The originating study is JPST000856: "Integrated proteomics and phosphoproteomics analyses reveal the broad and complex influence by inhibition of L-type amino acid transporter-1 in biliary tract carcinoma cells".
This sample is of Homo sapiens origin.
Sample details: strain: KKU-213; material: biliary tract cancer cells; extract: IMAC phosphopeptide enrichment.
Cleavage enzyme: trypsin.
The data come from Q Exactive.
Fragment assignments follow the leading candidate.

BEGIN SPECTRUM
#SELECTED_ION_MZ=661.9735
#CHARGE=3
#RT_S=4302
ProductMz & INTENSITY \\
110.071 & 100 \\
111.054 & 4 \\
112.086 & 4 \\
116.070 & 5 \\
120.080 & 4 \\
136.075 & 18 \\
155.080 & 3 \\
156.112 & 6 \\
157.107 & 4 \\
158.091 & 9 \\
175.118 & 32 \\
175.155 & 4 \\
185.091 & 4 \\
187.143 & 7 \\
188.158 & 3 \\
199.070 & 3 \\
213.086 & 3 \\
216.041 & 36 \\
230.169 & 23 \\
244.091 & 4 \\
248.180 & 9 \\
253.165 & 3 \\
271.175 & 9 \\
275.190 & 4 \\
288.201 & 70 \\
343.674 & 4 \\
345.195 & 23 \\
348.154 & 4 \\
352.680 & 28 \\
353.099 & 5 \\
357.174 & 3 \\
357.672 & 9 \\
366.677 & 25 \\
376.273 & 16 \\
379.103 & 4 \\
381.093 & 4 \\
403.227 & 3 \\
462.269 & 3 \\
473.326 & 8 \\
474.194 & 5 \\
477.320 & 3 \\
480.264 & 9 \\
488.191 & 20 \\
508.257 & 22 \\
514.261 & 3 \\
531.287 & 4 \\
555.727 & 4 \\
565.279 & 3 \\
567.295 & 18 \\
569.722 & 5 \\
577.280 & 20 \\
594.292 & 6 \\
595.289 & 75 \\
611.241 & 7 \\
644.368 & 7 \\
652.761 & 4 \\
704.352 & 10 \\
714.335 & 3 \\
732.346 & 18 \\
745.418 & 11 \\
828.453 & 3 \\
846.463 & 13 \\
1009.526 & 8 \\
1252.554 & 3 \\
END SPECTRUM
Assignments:
ion	m/z
y1	175.12
y2	288.20
y3	403.23
y4	531.29
y5	644.37
y6	745.42
y7	846.46
y8	1009.53
y9	1252.55
b1	345.20
b2	508.26
b3	595.29
b4	732.35
b4^2	366.68
b5^2	488.19
b6^2	569.72
y1-H2O	157.11
y1-NH3	158.09
y2-NH3	271.18
y4-NH3	514.26
y7-H2O	828.45
b3-H2O	577.28
b4-H2O	714.34
b4-H2O^2	357.67
b7-H2O^2	611.24
a2	480.26
a3	567.30
a4	704.35
int. QD	244.09
int. HY(ph)-CO	353.10
int. IQD	357.17
int. HY(ph)	381.09
H immonium	110.07
R-NH3 immonium	112.09
Y immonium	136.08
Y(ph) immonium	216.04
cleaved tag	230.17
ID: (tmt)-DYSHY(ph)YTTIQDLR (98%)
Modified residues: a TMT 6/10/11-plex tag on the N-terminus and phosphorylation on Y5 | Molecular formula: C83[13C]4H128N20[15N]O30P | Theoretical neutral mass: 1982.8978 Da | Error: +0.4 ppm | Matched intensity: 81% | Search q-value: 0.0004 | Organism: Homo sapiens | Neutral mass: 1982.899 Da | Residues the ladder does not order: none